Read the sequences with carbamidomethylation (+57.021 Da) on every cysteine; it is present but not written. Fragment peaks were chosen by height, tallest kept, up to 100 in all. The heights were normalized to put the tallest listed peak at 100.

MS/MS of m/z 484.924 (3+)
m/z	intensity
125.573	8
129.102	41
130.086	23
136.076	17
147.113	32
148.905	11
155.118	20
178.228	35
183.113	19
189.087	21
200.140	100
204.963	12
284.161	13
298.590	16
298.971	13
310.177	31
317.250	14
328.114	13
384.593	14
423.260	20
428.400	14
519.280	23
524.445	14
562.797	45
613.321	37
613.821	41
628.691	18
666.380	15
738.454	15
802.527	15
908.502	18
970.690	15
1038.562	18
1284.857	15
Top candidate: NLTSEELKDLYK
Est. probability: 0.99
Lower-ranked matches: none in contention
Mods: none
Molecular formula: C64H105N15O23
Calculated mass: 1451.7508 Da
Share of listed intensity explained: 60%
Backbone bonds with an ion: 8 of 11
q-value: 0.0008
Organism: Plasmodium berghei
Annotated peaks: y1 147.113; y2 310.177; y3 423.260; y5 666.380; y7 908.502; y8²⁺ 519.280; y9²⁺ 562.797; y10²⁺ 613.321; y1-H2O 129.102; y1-NH3 130.086; a2 200.140; TS internal 189.087; imm Y 136.076; y10²⁺ isotope 613.821

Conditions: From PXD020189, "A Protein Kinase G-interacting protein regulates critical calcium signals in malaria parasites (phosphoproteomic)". The sample originates from Plasmodium berghei ANKA. The sample: strain: ANKA. Proteolysis: trypsin. Source instrument: Orbitrap Fusion Lumos.